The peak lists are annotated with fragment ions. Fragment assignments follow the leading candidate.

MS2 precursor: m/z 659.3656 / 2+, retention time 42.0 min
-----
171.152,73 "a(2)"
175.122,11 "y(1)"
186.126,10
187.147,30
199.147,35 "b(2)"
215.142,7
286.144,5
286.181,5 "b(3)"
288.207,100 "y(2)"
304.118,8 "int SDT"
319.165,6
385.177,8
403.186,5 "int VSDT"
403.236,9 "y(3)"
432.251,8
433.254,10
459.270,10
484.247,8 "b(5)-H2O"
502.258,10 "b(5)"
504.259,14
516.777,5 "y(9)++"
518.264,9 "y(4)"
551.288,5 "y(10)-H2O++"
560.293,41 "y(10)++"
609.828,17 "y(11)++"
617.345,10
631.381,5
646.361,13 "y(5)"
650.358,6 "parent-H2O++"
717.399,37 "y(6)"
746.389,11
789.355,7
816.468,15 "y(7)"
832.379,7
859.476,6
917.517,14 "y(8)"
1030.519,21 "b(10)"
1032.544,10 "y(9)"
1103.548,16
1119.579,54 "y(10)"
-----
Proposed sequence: VVSDTVAKDDLR
Probability: 99%
Modifications: none
Molecular formula: C55H96N16O21
Calculated mass: 1316.6936 Da
Backbone bonds with an ion: 11 of 11
Residues whose order the peaks leave open: none

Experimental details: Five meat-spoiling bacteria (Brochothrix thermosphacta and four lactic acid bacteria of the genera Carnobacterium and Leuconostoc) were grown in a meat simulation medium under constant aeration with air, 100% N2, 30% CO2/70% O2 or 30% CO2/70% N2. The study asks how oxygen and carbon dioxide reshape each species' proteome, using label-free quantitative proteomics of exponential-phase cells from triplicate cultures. Experimental condition: material: bacterial cells; medium: meat simulation medium; time: exponential growth phase. Peptides were generated by digestion with trypsin. Spectra were recorded on Q Exactive HF-X using HCD fragmentation.